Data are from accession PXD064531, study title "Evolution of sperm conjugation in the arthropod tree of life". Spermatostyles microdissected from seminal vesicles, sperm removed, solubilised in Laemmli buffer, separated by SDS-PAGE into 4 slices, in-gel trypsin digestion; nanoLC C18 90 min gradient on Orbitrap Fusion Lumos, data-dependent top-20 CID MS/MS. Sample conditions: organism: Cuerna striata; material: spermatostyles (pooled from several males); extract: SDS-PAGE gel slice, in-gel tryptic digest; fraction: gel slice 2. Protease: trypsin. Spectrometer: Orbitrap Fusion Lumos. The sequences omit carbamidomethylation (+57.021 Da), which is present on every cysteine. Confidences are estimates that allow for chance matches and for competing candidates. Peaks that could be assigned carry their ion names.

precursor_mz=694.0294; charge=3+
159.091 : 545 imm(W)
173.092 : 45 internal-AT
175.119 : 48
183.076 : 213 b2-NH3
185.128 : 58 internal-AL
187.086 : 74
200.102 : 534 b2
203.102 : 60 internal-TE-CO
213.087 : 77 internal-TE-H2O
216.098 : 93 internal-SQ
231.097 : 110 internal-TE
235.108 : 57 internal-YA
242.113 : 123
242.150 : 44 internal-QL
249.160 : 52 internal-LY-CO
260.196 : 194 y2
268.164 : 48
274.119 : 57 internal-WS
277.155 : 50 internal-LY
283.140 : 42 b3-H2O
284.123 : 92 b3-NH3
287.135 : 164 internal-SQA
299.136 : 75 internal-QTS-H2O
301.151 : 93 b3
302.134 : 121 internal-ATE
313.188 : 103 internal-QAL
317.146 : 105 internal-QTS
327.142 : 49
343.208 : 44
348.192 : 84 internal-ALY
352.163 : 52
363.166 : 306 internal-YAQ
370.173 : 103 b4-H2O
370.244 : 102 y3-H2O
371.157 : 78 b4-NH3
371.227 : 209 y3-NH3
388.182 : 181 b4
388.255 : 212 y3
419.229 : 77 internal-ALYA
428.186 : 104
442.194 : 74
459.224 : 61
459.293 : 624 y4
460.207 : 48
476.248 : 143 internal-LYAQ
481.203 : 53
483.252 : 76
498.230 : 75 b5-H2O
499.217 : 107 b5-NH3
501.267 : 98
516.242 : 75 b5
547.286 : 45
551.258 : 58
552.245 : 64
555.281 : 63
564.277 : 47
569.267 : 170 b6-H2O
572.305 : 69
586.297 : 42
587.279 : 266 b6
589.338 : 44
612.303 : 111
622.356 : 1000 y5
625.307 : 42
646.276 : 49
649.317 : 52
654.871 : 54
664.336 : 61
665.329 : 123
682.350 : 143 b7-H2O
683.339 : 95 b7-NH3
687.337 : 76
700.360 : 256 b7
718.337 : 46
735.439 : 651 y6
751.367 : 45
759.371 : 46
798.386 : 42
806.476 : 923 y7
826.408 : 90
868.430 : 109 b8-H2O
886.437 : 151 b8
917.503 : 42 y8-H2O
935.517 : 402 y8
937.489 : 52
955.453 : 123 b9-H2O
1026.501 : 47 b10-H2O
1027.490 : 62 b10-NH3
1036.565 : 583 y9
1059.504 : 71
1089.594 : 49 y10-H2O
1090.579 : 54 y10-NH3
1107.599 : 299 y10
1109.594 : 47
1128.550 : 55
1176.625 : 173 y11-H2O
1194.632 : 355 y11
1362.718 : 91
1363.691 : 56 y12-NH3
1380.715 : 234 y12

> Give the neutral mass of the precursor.
(m/z − 1.00728) × 3 = 2079.066 Da.

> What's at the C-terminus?
Lysine, i.e. K.

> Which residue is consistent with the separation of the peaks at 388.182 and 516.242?
With a residue mass of 128.059, glutamine (Q) matches the gap of 128.060.

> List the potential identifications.
AQTSQALWSATEALYAQLK (confidence 0.99)

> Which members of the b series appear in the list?
b2, b3, b4, b5, b6, b7 and b8.

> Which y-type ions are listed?
y2, y3, y4, y5, y6, y7, y8, y9, y10, y11 and y12.